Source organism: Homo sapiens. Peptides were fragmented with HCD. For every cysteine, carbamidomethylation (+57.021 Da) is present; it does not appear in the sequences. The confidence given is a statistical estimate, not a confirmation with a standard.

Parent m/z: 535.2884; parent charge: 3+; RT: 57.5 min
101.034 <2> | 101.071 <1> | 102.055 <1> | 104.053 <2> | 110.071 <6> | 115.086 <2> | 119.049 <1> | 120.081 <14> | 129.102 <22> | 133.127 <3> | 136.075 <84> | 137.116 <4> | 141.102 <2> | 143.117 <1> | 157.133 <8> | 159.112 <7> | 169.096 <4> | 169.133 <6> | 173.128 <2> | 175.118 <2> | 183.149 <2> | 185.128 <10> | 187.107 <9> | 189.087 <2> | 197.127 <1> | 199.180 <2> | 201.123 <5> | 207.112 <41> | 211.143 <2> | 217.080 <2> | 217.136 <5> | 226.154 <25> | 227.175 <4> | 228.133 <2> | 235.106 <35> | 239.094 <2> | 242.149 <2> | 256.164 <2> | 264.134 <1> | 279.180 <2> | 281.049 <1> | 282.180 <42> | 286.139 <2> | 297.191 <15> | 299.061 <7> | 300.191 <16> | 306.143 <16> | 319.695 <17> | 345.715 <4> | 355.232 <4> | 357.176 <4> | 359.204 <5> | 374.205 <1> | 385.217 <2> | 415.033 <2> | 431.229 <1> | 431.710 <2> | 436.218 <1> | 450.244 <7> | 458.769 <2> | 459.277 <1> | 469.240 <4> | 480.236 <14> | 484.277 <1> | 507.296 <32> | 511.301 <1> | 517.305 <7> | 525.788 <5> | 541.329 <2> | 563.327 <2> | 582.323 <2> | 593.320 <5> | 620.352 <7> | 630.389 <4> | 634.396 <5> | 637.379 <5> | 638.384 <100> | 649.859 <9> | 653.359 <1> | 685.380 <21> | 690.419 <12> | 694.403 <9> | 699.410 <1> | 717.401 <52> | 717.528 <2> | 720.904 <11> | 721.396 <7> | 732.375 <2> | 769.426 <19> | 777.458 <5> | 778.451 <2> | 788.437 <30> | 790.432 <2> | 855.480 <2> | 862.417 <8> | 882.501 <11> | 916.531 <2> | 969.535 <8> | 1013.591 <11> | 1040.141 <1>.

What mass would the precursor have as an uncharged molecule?
In daltons, 1602.843, from (m/z − 1.00728) × 3.

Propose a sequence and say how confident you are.
YAALGDPKAPGLGAFR
How sure: secure

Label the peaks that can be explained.
120.081 imm(F); 136.075 imm(Y); 141.102 AP-28 internal; 157.133 AL-28 internal; 169.096 AP internal; 175.118 y1; 185.128 AL internal; 207.112 a2; 226.154 PK internal; 228.133 GLG internal; 235.106 b2; 242.149 ALG internal; 256.164 AAL internal; 286.139 LGD internal; 297.191 PKA internal; 306.143 b3; 357.176 ALGD internal; 359.204 y7^2+; 450.244 y4; 458.769 y9^2+; 507.296 y10^2+; 563.327 y5; 593.320 y12^2+; 620.352 y6; 649.859 y13^2+; 685.380 y14^2+; 717.401 y7; 720.904 y15^2+; 788.437 y8; 916.531 y9; 1013.591 y10

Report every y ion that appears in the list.
y1, y4, y5, y6, y7, y8, y9, y10, y12, y13, y14 and y15.

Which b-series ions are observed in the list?
b2 and b3.

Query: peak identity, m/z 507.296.
You are looking at y10^2+ at m/z 507.296, which corresponds to the last 10 residues (PKAPGLGAFR), charge 2+.

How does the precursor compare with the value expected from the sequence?
Taking 535.2912 as the calculated m/z, the error equals -5.3 ppm.